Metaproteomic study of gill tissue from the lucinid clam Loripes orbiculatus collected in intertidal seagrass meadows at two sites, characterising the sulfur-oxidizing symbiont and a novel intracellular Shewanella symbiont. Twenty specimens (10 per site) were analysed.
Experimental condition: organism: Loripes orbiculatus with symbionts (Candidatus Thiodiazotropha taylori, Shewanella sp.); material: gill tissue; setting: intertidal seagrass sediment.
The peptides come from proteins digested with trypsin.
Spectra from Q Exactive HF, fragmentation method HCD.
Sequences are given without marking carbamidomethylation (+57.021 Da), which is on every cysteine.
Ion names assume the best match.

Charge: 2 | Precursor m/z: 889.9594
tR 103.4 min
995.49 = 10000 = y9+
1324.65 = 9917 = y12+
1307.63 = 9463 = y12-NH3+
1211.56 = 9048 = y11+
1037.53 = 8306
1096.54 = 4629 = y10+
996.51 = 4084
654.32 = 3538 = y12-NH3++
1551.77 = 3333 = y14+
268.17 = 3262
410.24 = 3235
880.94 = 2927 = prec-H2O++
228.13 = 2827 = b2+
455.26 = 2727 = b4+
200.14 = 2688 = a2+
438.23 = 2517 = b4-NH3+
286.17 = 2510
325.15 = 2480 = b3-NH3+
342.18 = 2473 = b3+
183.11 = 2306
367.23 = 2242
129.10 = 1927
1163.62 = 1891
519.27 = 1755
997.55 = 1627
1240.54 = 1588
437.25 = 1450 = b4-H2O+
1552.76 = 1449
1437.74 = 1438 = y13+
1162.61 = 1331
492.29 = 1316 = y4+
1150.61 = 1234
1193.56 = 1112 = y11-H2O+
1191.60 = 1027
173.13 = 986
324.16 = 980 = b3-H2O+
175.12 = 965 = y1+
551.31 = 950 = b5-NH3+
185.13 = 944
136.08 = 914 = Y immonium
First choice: QVNIIDTPGYADFLGR - 0.99
Modified residues: none; Chemical formula: C80H123N21O25; Theoretical neutral mass: 1777.8999 Da; Share of listed intensity explained: 65%; Neutral mass: 1777.904 Da; Stretches of unproven order: Q1-V2, P8-D12, F13-G15